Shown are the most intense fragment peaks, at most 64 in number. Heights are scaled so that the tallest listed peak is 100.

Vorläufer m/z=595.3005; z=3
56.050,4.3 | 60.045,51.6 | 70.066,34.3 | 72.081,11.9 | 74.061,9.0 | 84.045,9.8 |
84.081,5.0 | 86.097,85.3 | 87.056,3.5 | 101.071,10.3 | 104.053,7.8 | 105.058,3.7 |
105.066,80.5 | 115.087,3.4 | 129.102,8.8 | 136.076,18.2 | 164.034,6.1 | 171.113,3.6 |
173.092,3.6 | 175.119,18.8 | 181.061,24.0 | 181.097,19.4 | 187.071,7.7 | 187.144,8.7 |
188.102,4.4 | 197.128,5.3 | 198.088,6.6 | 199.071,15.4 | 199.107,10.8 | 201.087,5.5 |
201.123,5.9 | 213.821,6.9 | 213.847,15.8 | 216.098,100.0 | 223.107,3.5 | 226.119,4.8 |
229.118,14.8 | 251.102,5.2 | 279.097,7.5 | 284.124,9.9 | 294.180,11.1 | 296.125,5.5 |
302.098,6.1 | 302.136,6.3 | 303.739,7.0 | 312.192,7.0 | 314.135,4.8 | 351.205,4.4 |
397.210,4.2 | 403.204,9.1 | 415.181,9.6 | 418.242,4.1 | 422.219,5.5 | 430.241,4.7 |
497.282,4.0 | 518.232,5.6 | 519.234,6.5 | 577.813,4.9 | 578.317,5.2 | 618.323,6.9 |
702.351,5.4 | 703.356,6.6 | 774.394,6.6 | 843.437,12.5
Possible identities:
#1 SQIDADPTLPQAEKDR [probable, 90%]
Mods: none
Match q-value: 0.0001
From protein: Cell surface protein (FTRO_0010610, A0A3F3H5M1)
Protein positions: 142-157
Neutral mass: 1782.880 Da
Residues the ladder does not order: S1-Q2, I3-D6, P7-L9, P10-Q11, A12-E13, K14-D15
Assignments:
175.12  y1 +R
418.24  y3 +KD
618.32  y5 +AE
843.44  y7 +PQ
422.22  y7(2+)
577.81  y10(2+) +PTL
216.10  b2 +SQ
198.09  b2-18
199.07  b2-17
60.05  a1
188.10  a2
171.11  internal-PT-28
173.09  internal-AE-28
181.10  internal-PT-18
187.07  internal-DA
199.11  internal-PT
201.09  internal-AE
201.12  internal-ID-28
226.12  internal-PQ
229.12  internal-ID
284.12  internal-ADP
294.18  internal-PTL-18
296.13  internal-DPT-18
302.10  internal-DAD
312.19  internal-PTL
314.14  internal-DPT
415.18  internal-IDAD
70.07  immonium P
74.06  immonium T
84.05  immonium E-18
84.08  immonium K-17
86.10  immonium L/I
101.07  immonium Q
578.32  y10(2+) 13C

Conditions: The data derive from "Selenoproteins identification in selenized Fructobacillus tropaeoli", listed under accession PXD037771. The sample analysed here came from Fructobacillus tropaeoli. Cell-free extract separated by SEC (Superdex 200) with ICP-MS detection of Se; main peak collected, reduced (DTT), alkylated (iodoacetamide), trypsin digested on filter; nanoLC C18 90 min gradient, Q Exactive HF MS/MS. Recorded for this sample: strain: CRL 2034; material: cell-free extract; medium: MRSf; time: 24 h growth; extract: size-exclusion chromatography selenium peak fraction, trypsin digest. The protease here was trypsin. For these measurements the instrument was Q Exactive HF and fragmentation was done by HCD.